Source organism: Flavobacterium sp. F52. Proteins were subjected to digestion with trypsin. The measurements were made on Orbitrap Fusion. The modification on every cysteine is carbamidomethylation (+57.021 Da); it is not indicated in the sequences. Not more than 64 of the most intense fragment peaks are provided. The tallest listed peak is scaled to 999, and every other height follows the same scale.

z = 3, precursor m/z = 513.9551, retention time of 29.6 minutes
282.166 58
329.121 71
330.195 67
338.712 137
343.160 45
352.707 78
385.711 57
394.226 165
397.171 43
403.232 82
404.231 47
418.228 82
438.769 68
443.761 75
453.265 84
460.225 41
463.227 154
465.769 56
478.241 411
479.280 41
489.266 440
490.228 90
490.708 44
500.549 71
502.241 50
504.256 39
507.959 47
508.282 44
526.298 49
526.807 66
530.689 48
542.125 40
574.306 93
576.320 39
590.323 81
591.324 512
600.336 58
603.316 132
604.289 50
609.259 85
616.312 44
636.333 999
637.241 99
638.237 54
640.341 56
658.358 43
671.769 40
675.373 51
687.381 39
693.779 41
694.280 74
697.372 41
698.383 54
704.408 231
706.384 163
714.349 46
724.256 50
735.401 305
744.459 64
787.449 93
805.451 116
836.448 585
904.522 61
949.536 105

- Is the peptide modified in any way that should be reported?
  No, there is none to report.

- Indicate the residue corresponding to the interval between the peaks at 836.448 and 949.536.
  Spacing 113.088 -> leucine or isoleucine (L/I), residue mass 113.084.

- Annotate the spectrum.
  418.228 = y4 | 489.266 = y5 +A | 636.333 = y6 +F | 735.401 = y7 +V | 836.448 = y8 +T | 949.536 = y9 +I | 600.336 = y11^2+ +HL | 706.384 = y13^2+ +PD | 478.241 = b4 | 591.324 = b5 +L | 704.408 = b6 +I | 352.707 = b6^2+ | 805.451 = b7 +T | 403.232 = b7^2+ | 904.522 = b8 +V | 526.298 = b9^2+ +F | 590.323 = b11^2+ +AG | 697.372 = b13^2+ +VD | 460.225 = b4-H2O | 687.381 = b6-NH3 | 787.449 = b7-H2O | 394.226 = b7-H2O^2+ | 443.761 = b8-H2O^2+ | 508.282 = parent-NH3^3+ | 343.160 = int(AGVD) | 463.227 = int(PDHL)

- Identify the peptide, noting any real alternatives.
  KPDHLITVFAGVDK (99%)

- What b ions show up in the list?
  b4, b5, b6, b7, b8, b9, b11 and b13.

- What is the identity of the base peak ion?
  m/z 636.333 is labelled y6, which refers to the last 6 residues (FAGVDK), charge 1+.